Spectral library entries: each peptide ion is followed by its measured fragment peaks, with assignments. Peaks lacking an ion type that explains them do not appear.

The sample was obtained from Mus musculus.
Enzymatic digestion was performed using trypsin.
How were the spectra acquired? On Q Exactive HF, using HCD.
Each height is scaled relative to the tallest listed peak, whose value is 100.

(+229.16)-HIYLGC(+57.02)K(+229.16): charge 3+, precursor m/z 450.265
133.0431	3.5 <Imm-C(cam)>
136.0758	95.6 <Imm-Y>
184.1182	3.3 <b_1^2>
230.1704	51.7 <whole tag>
268.6567	1.1 <y_2^2>
339.2338	19.7 <a_1>
367.2288	100.0 <b_1>
376.2752	24.7 <y_1>
452.3180	9.1 <a_2>
480.3132	49.2 <b_2>
519.2792	1.2 <y_2-NH3>
536.3065	11.7 <y_2>
593.3280	35.5 <y_3>
615.3818	2.9 <a_3>
643.3766	9.6 <b_3>
706.4123	9.2 <y_4>
Probability correct: 0.99

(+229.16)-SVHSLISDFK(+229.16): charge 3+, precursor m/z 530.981
120.0810	6.5 <Imm-F>
173.1284	10.4 <SL-CO internal>
201.1233	5.4 <SL internal>
203.0660	1.7 <SD internal>
207.0875	1.5 <HS-H2O internal>
225.0982	3.4 <HS internal>
230.1702	33.1 <whole tag>
277.1682	62.8 <b_3^2>
289.2068	3.3 <a_1>
311.6788	55.4 <b_4-H2O^2>
317.2016	23.4 <b_1>
320.6841	55.1 <b_4^2>
368.2207	4.9 <b_5-H2O^2>
376.2752	27.9 <y_1>
377.2257	2.6 <b_5^2>
388.2750	22.3 <a_2>
398.2596	4.0 <b_2-H2O>
416.2701	100.0 <b_2>
523.3439	51.2 <y_2>
525.3342	8.0 <a_3>
553.3293	21.2 <b_3>
612.3659	4.9 <a_4>
622.3506	15.0 <b_4-H2O>
638.3709	11.1 <y_3>
640.3612	19.5 <b_4>
707.3914	2.6 <y_4-H2O>
725.4030	37.7 <y_4>
725.4474	1.8 <a_5>
735.4325	1.7 <b_5-H2O>
753.4454	2.4 <b_5>
838.4872	9.0 <y_5>
Probability correct: 0.99

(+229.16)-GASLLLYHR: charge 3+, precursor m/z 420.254
136.0757	18.6 <Imm-Y>
157.1082	2.8 <y_1-H2O>
158.0924	11.5 <y_1-NH3>
175.1190	52.4 <y_1>
199.1806	4.2 <LL-CO internal>
227.1751	1.1 <LL internal>
230.1701	6.0 <whole tag>
259.1967	1.1 <a_1>
273.1345	5.3 <YH-CO internal>
287.1913	9.2 <b_1>
294.1669	3.0 <y_2-H2O>
295.1512	17.2 <y_2-NH3>
301.1293	19.0 <YH internal>
312.1776	16.9 <y_2>
330.2333	14.4 <a_2>
358.2282	28.5 <b_2>
414.2129	4.0 <LYH internal>
417.2654	27.8 <a_3>
427.2499	16.8 <b_3-H2O>
445.2605	100.0 <b_3>
458.2142	8.1 <y_3-NH3>
475.2410	37.4 <y_3>
530.3498	33.4 <a_4>
540.3345	6.2 <b_4-H2O>
558.3448	46.5 <b_4>
571.2981	3.4 <y_4-NH3>
588.3250	28.3 <y_4>
643.4335	3.3 <a_5>
671.4288	9.9 <b_5>
701.4090	5.9 <y_5>
Probability correct: 0.99